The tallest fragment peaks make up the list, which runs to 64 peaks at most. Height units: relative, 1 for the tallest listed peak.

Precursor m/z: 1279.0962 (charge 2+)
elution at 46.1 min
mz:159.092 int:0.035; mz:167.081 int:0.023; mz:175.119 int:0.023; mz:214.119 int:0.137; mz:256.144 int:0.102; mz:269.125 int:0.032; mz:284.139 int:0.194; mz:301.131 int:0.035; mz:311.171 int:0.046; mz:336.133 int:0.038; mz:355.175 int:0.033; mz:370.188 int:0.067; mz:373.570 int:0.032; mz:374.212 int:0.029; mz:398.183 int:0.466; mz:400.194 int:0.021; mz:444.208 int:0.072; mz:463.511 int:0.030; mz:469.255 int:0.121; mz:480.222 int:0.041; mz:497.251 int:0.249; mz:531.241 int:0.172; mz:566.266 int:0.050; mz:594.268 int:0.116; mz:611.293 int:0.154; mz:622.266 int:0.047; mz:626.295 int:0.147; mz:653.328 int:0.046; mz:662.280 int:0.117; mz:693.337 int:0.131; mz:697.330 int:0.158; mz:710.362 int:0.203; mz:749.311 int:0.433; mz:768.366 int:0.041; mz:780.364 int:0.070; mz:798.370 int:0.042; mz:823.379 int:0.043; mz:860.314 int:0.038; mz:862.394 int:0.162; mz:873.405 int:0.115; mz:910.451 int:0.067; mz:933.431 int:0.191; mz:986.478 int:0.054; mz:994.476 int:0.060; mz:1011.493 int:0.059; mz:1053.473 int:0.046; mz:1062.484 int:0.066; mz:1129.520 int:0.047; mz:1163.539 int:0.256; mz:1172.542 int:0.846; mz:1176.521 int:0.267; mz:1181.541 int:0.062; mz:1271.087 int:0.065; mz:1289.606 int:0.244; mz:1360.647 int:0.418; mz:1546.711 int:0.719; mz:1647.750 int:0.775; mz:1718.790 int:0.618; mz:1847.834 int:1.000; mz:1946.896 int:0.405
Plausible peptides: {"VNPWNVEATGEALNEALSMSD[-18.0106]AEK": "65%", "VNPWNVEATGEALNEALSMSDAE[-18.0106]K": "20%"}
Protein's organism: Arabidopsis thaliana
Measured neutral mass: 2556.178 Da
Annotation (best match): 159.09: Imm-W, 214.12: b2, 256.14: internal-PW-28, 284.14: internal-PW, 301.13: internal-WN, 311.17: b3, 398.18: internal-NPW, 444.21: y4, 469.26: a4, 480.22: b4-17, 497.25: b4, 531.24: y5, 594.27: b5-17, 611.29: b5, 626.30: internal-PWNVE, 662.28: y6, 693.34: b6-17, 697.33: internal-PWNVEA, 710.36: b6, 749.31: y7, 862.39: y8, 910.45: b8, 933.43: y9, 994.48: b9-17, 1011.49: b9, 1062.48: y10, 1163.54: y22-18^2, 1172.54: y22^2, 1176.52: y11, 1289.61: y12, 1360.65: y13, 1546.71: y15, 1647.75: y16, 1718.79: y17, 1847.83: y18, 1946.90: y19

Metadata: Species of origin: Arabidopsis thaliana. Proteins were subjected to digestion with trypsin.